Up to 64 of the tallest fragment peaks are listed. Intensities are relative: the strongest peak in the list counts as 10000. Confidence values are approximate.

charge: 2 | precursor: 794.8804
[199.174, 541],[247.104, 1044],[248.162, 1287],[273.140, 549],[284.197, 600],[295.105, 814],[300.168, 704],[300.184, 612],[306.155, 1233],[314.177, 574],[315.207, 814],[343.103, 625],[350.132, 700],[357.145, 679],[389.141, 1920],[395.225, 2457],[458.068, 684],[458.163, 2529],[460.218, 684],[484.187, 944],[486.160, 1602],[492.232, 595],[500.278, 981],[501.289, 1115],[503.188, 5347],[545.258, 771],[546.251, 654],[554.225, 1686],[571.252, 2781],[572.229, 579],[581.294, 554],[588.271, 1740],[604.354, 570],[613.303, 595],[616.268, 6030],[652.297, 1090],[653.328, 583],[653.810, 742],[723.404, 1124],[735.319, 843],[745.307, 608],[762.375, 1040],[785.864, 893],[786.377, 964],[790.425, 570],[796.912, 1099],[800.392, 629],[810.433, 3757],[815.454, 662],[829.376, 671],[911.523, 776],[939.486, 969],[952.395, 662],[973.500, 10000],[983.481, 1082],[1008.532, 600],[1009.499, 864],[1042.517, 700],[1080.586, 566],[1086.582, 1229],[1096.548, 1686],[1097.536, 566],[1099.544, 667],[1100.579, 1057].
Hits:
#1 [Glu->pyro-Glu]-EYNNIYSTNIFTK (leaning, 75%)
Fragment annotation:
ion	m/z
a2	247.10
y2	248.16
b3	389.14
y3	395.23
b4-NH3	486.16
b4	503.19
y5-H2O	604.35
b5	616.27
y6	723.40
prec-NH3^2	786.38
y7	810.43
y8	973.50
y9	1086.58

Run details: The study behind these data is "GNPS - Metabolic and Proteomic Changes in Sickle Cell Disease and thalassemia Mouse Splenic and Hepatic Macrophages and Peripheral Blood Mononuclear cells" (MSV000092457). The material is from Mus musculus. Recorded for this sample: material: spleen macrophages; health: beta-thalassemia; genotype: Hbbth3/+ (heterozygous beta1/beta2 globin deletion). Cleavage enzyme: trypsin. MS used: timsTOF Pro 2.